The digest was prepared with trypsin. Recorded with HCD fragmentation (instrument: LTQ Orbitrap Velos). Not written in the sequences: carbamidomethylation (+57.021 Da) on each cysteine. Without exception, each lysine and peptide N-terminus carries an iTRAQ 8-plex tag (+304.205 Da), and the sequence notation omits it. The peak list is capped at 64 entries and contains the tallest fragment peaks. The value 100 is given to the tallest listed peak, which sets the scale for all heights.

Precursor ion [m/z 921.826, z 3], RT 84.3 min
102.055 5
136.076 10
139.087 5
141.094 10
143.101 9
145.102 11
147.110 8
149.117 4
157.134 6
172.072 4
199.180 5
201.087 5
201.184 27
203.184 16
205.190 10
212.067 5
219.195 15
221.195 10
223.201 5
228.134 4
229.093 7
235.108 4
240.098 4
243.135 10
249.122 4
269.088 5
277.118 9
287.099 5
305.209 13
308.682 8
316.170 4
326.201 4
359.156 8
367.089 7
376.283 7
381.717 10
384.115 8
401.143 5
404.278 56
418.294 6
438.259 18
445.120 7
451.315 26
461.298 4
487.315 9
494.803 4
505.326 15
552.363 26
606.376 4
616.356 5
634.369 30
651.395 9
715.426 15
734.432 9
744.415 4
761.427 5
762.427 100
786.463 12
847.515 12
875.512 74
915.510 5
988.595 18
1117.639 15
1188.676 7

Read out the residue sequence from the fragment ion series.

The neutral mass calculated from the precursor m/z 921.826 and charge 3+ is 2762.456 Da.

The y-ion series, read from the C-terminus, with a start of 19.018 (water plus a proton):
y1 451.315: +432.297 = K(+304.21)
y2 552.363: +101.048 = T
y3 715.426: +163.063 = Y
y4 786.463: +71.037 = A
y5 915.510: +129.047 = E
Delta mass, final y ion to intact peptide (MH+): 1847.95 = an unassigned stretch

Here is the b series, read from the N-terminus and starting from a proton (1.007):
b1 404.278: +403.271 = V with the terminal +304.21
b2 505.326: +101.048 = T
b3 634.369: +129.043 = E
b4 762.427: +128.058 = Q
b5 875.512: +113.085 = L/I
b6 988.595: +113.083 = L/I
b7 1117.639: +129.044 = E
b8 1188.676: +71.037 = A

Joining the ladders at b 1188.676 and y 915.510: 660.28 = an unassigned stretch

Reading, N- to C-terminus: VTEQLLEA[gap 660.28]EAYTK (unresolved stretches are given as masses). L stands for leucine or isoleucine, which have the same mass.

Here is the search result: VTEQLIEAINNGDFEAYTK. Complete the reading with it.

The gap of 660.28 is INNGDF, calculated 660.287.
Peptide mass: 2762.459 Da (calculated).

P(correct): 0.99
Peak assignments: 762.427 b4+; 875.512 b5+; 404.278 b1+; 634.369 b3+; 451.315 y1+; 552.363 y2+; 988.595 b6+; 715.426 y3+; 505.326 b2+; 1117.639 b7+; 305.209 whole tag; 786.463 y4+; 847.515 a5+; 136.076 imm(Y); 243.135 IE internal; 734.432 a4+; 277.118 FE internal; 487.315 b2-H2O+; 359.156 TEQ internal; 376.283 a1+; 1188.676 b8+; 229.093 NN internal; 201.087 EA internal; 287.099 NGD internal; 102.055 imm(E); 915.510 y5+; 401.143 NNGD internal; 616.356 b3-H2O+; 235.108 AY internal; 606.376 a3+; 249.122 FE-CO internal; 228.134 IN internal; 744.415 b4-H2O+; 172.072 NG internal